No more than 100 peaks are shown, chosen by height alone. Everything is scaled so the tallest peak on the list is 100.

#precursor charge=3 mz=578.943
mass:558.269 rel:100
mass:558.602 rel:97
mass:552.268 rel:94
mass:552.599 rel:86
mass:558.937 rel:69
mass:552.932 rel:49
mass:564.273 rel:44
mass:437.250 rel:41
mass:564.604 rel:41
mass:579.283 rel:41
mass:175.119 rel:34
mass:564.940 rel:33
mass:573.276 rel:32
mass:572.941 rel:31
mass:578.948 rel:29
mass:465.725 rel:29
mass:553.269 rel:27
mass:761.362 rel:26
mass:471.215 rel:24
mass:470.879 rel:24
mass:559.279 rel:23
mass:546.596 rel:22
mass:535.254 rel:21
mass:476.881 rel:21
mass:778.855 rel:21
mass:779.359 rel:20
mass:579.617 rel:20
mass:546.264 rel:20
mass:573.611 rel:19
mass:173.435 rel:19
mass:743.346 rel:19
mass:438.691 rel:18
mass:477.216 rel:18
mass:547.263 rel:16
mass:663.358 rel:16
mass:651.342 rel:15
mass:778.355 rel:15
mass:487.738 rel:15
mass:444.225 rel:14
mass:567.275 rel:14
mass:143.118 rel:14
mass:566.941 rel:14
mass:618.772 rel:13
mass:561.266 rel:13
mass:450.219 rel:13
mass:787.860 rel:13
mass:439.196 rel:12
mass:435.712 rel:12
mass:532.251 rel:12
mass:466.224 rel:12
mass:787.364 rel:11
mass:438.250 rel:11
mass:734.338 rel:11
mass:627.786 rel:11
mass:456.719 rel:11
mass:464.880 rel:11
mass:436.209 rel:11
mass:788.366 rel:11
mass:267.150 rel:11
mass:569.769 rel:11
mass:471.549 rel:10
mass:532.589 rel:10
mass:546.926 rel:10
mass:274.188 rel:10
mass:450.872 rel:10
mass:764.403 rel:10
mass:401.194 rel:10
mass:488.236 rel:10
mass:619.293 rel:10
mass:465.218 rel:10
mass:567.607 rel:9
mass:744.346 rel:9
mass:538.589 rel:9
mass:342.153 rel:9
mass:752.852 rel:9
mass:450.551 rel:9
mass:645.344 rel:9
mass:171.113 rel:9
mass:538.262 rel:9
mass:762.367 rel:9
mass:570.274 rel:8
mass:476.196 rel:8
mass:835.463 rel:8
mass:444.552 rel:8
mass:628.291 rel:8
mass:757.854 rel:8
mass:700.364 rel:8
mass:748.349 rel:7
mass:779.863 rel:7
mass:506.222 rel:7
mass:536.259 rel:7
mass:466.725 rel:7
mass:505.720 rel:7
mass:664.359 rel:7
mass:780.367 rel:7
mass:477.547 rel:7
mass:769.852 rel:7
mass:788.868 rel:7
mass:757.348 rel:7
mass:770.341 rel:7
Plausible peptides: none found
Precursor neutral mass: 1733.807 Da

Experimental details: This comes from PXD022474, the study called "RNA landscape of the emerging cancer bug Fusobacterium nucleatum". The biological material was derived from Fusobacterium nucleatum subsp. nucleatum ATCC 23726. The sample: strain: ATCC 23726. Protease: trypsin. Fragmentation: HCD; instrument: Orbitrap Fusion.